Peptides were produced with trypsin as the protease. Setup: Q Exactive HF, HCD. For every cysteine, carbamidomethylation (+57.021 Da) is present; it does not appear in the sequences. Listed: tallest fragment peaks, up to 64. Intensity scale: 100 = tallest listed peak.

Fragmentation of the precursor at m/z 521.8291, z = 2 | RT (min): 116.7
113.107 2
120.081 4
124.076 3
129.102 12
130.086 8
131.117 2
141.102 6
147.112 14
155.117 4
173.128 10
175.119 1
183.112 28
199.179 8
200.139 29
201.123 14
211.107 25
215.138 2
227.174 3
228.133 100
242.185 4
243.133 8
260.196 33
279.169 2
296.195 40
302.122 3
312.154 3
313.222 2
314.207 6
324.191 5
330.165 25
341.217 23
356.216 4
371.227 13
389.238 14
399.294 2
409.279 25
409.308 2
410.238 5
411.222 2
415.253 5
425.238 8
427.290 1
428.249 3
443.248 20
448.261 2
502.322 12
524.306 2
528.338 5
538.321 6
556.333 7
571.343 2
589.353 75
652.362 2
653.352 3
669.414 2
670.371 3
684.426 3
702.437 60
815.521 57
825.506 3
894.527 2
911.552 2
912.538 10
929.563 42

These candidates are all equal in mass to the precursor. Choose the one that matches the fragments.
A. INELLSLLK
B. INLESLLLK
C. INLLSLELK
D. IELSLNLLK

(C)
Matched b and y ions: 6 for A, 8 for B, 10 for C and 8 for D.

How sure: very high
What each peak is: 129.102 y1-H2O, 130.086 y1-NH3, 147.112 y1, 173.128 internal LS-CO, 183.112 internal LS-H2O, 199.179 internal LL-CO, 200.139 a2, 201.123 internal LS, 211.107 b2-NH3, 215.138 internal LE-CO, 227.174 internal LL, 228.133 b2, 242.185 y2-H2O, 243.133 internal LE, 260.196 y2, 296.195 internal LLS-H2O, 312.154 internal SLE-H2O, 313.222 a3, 314.207 internal LLS, 324.191 b3-NH3, 330.165 internal SLE, 341.217 b3, 356.216 internal LEL, 371.227 y3-H2O, 389.238 y3, 427.290 internal LLSL, 428.249 internal NLLS, 443.248 internal LSLE, 502.322 y4, 524.306 b5-NH3, 571.343 y5-H2O, 589.353 y5, 684.426 y6-H2O, 702.437 y6, 815.521 y7, 911.552 y8-H2O, 912.538 y8-NH3, 929.563 y8